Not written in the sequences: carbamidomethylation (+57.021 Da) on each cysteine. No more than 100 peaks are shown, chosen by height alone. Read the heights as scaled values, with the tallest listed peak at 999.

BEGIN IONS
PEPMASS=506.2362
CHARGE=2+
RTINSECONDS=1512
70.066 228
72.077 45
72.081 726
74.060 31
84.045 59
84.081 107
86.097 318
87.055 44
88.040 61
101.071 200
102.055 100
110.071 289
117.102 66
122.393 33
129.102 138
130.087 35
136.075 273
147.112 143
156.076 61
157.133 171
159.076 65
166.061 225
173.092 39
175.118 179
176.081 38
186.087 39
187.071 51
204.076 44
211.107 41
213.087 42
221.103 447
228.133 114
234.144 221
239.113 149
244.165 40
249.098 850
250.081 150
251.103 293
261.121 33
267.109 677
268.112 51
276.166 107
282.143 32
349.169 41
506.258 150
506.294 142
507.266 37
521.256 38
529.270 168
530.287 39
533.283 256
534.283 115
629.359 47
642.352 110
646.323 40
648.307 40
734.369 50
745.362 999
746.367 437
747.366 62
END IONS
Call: EHPDAWTR
ID confidence: very high, 99%
Modifications: none | Molecular formula: C44H62N14O14 | Precursor mass error: +0.8 ppm | Bond coverage: 5 of 7 | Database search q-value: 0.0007 | Source protein: Exportin-1 (XPO1, O14980) | Species: Homo sapiens | Observed mass: 1010.458 Da | Order taken from the database: E1-H2, A5-W6
Peak annotations: immonium P at 70.066, immonium T at 74.060, immonium E-H2O at 84.045, immonium D at 88.040, a1 at 102.055, immonium H at 110.071, internal DA-CO at 159.076, y1 at 175.118, internal DA at 187.071, internal PD at 213.087, a2 at 239.113, b2-H2O at 249.098, b2 at 267.109, b2 M+1 at 268.112, y2 at 276.166, y4 at 533.283, y4 M+1 at 534.283, y5 at 648.307, y6 at 745.362, y6 M+1 at 746.367, y6 M+2 at 747.366

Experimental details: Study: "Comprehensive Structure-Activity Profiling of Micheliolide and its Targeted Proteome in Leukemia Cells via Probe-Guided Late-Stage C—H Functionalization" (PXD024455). The biological material was derived from Homo sapiens. The sample: strain: M9-ENL1; material: cell lysate; extract: neutravidin pull-down with biotinylated micheliolide probe. The peptides result from digestion with trypsin. Which instrument and fragmentation? Q Exactive Plus and HCD.